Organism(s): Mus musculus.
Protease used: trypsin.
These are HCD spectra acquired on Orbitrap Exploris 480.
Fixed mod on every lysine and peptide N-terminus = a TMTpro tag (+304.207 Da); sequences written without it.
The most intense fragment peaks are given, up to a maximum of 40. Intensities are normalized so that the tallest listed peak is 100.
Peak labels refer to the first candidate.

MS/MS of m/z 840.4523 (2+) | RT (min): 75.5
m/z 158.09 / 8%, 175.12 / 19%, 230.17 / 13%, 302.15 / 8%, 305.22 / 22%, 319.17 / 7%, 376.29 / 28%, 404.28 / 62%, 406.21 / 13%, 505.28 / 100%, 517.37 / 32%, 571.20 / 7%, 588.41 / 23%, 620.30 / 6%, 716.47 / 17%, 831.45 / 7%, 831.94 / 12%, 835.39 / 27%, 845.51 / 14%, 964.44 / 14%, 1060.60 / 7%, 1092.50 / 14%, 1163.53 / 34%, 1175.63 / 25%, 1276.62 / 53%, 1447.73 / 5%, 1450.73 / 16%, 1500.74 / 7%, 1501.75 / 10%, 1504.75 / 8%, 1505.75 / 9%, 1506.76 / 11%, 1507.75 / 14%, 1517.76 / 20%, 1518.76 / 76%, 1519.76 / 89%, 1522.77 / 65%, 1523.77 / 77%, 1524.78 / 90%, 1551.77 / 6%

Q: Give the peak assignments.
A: 505.28 y5; 404.28 b1; 1276.62 y12; 1163.53 y11; 517.37 b2; 376.29 a1; 835.39 y8; 1175.63 b8; 588.41 b3; 305.22 cleaved tag; 175.12 y1; 716.47 b4; 964.44 y9; 845.51 b5; 1092.50 y10; 406.21 y4; 831.94 precursor-NH3++; 158.09 y1-NH3; 302.15 y3-NH3; 319.17 y3; 831.45 precursor-H2O++; 1060.60 b7; 620.30 y6

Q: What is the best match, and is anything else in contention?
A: VLAQESQDVSGSR
Posterior probability: 0.99

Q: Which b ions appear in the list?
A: b1, b2, b3, b4, b5, b7 and b8.

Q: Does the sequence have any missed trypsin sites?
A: None present.